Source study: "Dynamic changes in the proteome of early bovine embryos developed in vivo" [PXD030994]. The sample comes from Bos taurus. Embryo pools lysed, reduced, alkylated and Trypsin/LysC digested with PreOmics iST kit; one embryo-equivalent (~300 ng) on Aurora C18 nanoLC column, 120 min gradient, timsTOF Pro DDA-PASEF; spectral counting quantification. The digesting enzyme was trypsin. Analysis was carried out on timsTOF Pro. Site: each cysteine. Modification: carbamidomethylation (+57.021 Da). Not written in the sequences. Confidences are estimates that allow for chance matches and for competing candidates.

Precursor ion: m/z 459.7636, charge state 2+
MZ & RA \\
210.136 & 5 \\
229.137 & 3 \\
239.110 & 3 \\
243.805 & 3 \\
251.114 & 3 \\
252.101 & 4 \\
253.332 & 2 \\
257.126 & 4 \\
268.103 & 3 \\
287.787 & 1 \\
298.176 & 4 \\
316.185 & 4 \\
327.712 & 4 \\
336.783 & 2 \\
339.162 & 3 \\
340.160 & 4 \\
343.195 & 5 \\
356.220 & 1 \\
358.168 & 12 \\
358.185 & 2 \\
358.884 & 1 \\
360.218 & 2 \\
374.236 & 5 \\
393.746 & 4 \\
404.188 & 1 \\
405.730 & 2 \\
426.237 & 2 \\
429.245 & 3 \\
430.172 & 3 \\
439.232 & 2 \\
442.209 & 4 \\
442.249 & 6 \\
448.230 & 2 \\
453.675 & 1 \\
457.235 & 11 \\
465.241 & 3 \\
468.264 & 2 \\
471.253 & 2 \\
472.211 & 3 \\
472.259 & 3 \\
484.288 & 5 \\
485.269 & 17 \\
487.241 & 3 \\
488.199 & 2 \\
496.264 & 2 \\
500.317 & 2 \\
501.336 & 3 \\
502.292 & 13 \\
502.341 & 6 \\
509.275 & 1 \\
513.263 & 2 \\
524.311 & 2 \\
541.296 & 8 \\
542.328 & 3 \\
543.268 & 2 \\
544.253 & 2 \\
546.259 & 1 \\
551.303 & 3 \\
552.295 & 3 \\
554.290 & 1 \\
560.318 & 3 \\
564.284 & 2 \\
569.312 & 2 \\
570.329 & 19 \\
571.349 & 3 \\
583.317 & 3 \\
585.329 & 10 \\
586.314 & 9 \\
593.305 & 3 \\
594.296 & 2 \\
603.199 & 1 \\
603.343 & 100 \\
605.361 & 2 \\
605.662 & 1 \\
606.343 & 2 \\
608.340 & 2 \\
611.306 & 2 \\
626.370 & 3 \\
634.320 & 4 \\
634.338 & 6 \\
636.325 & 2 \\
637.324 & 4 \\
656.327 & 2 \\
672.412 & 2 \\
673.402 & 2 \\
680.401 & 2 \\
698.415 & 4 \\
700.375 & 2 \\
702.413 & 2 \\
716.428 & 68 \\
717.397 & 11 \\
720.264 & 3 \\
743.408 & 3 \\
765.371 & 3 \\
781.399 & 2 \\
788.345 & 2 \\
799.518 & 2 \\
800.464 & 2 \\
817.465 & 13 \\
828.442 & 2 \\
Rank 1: TTITQQVK
Confidence in the match: confident, 99%
Mods: none | Monoisotopic mass: 917.5182 Da | Mass error: -6.0 ppm | Bond coverage: 5 of 7 | Source protein: Vesicle-fusing ATPase (NSF, A0A3Q1LSE5) | Position in protein: 692-699 | Neutral mass: 917.513 Da
Assignments: y3 +QVK = 374.24; y4 +Q = 502.29; y5 +T = 603.34; y6 +I = 716.43; y7 +T = 817.47; b3 +TTI = 316.19; y4-H2O = 484.29; y4-NH3 = 485.27; y5-H2O = 585.33; y5-NH3 = 586.31; y6-H2O = 698.42; y7-NH3 = 800.46; b3-H2O = 298.18; b6-NH3 = 656.33; internal TQQ-H2O = 340.16; internal ITQ = 343.20; internal TQQ = 358.17; internal TQQV = 457.24; internal ITQQ = 471.25